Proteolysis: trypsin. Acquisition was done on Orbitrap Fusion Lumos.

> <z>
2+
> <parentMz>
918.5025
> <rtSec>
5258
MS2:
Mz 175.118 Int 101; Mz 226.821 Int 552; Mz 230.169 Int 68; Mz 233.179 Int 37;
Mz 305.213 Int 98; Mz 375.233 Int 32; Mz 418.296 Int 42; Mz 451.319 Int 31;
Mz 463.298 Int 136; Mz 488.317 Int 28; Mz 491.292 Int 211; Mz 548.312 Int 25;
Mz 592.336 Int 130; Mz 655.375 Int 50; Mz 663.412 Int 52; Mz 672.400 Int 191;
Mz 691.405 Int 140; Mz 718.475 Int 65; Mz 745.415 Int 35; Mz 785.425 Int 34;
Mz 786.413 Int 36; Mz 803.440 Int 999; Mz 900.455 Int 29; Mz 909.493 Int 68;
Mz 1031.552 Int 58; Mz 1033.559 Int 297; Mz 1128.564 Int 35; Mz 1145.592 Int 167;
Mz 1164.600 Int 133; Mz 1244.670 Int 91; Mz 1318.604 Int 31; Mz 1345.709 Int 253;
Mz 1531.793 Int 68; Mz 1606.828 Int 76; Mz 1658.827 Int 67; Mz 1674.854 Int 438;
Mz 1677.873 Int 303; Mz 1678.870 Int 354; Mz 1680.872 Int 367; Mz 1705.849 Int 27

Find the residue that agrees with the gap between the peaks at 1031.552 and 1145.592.
The gap is 114.040, which matches asparagine (N), residue mass 114.043.

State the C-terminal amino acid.
Arginine, symbol R.

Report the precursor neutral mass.
Subtract 1.00728 from the m/z and multiply the result by 2: 1834.990 Da.

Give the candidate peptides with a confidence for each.
[TMTpro]-WTVNLDMPSLSLR 0.99

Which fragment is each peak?
175.118 → y1
305.213 → whole tag
375.233 → y3
463.298 → a1
488.317 → y4
491.292 → b1
592.336 → b2
655.375 → y6-17
663.412 → a3
672.400 → y6
691.405 → b3
785.425 → y7-18
786.413 → y7-17
803.440 → y7
900.455 → y8-18
909.493 → precursor-18^2+
1031.552 → y9
1033.559 → b6
1128.564 → y10-17
1145.592 → y10
1164.600 → b7
1244.670 → y11
1345.709 → y12

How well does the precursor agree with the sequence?
Theoretical m/z 918.5041; mass error -1.7 ppm.